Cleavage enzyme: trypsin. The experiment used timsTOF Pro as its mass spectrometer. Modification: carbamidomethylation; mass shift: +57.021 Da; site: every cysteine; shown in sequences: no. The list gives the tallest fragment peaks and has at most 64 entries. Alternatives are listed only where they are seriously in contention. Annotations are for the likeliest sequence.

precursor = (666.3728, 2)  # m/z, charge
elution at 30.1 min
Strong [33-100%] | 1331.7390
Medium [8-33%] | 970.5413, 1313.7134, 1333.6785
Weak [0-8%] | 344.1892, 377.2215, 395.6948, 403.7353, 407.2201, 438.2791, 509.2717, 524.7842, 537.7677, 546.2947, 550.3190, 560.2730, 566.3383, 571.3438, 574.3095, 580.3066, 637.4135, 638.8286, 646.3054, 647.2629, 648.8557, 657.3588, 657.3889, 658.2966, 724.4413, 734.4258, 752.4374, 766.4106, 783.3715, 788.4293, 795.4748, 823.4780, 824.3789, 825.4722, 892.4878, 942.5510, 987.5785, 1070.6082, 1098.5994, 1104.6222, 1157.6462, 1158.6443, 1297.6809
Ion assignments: y4 509.2717; y5 580.3066; y7 766.4106; b4 438.2791; b5 566.3383; b7 752.4374; b8 823.4780; b9 970.5413; b10 1098.5994; y3-H2O 344.1892; b7-H2O 734.4258; a7 724.4413; a8 795.4748; a9 942.5510; a10 1070.6082; precursor-H2O++ 657.3588; precursor 1331.7390
Possible identities: {"RAPLQVSAFQSK": "99%"}
Elemental formula: C59H98N18O17 | Calculated monoisotopic mass: 1330.7357 Da | Intensity explained: 71% | Protein match: Uncharacterized protein LOC109065776 (LOC109065776, A0A9Q9WW21) | Residues: 217-228